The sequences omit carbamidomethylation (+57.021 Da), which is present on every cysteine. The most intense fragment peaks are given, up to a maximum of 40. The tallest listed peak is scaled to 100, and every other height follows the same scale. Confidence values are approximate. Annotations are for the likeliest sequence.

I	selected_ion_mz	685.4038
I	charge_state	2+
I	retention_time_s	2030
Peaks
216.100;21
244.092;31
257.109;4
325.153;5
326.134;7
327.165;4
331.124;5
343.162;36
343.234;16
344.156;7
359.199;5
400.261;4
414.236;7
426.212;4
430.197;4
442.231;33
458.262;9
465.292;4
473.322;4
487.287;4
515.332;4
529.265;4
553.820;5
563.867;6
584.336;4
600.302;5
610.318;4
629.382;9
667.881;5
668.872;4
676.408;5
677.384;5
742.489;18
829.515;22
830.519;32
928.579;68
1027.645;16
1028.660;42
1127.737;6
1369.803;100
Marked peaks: 343.234 y3, 742.489 y7, 829.515 y8, 928.579 y9, 1027.645 y10, 563.867 y11^2, 244.092 b2, 343.162 b3, 442.231 b4, 325.153 b3-H2O, 326.134 b3-NH3, 610.318 b6-H2O, 553.820 b11-H2O^2, 216.100 a2, 414.236 a4, 676.408 precursor-H2O^2, 1369.803 precursor
Putative IDs:
- NEVVVSGTLKPVK, 99%
PTMs: none; Monoisotopic mass: 1368.7977 Da; Mass error: -3.4 ppm; Share of listed intensity explained: 69%; Bond coverage: 6 of 12; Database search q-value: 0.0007; Organism: Flavobacterium johnsoniae; Order not fixed by the main ion series: N1-E2, G7-K10, P11-K13

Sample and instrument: Source species: Flavobacterium johnsoniae. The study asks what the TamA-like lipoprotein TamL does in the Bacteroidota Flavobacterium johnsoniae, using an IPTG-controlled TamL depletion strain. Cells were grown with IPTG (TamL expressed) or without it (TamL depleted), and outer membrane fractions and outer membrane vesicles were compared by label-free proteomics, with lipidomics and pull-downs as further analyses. Sample conditions: medium: CYE medium. Proteolysis was carried out with trypsin. Acquisition instrument: timsTOF Pro.